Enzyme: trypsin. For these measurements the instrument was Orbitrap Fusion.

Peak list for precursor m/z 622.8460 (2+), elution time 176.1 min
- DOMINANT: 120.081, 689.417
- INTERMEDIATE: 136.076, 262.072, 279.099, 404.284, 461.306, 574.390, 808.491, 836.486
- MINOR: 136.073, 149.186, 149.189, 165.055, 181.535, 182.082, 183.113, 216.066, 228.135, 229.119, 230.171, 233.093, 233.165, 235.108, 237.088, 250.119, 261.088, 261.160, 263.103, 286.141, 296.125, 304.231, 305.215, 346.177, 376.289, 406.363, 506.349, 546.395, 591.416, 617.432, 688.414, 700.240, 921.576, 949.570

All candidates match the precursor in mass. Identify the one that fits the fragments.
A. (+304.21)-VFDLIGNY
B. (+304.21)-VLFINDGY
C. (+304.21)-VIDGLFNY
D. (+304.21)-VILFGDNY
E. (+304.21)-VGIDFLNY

E fits best.

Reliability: 0.99
Annotation: y1 at 182.082 | y2 at 296.125 | b1 at 404.284 | b2 at 461.306 | b3 at 574.390 | b4 at 689.417 | b5 at 836.486 | b6 at 949.570 | y2-NH3 at 279.099 | a1 at 376.289 | a3 at 546.395 | a5 at 808.491 | a6 at 921.576 | int(LN) at 228.135 | int(ID) at 229.119 | int(FL-CO) at 233.165 | int(DF-CO) at 235.108 | int(FL) at 261.160 | int(DF) at 263.103 | int(GID) at 286.141 | immonium F at 120.081 | immonium Y at 136.076 | intact tag at 305.215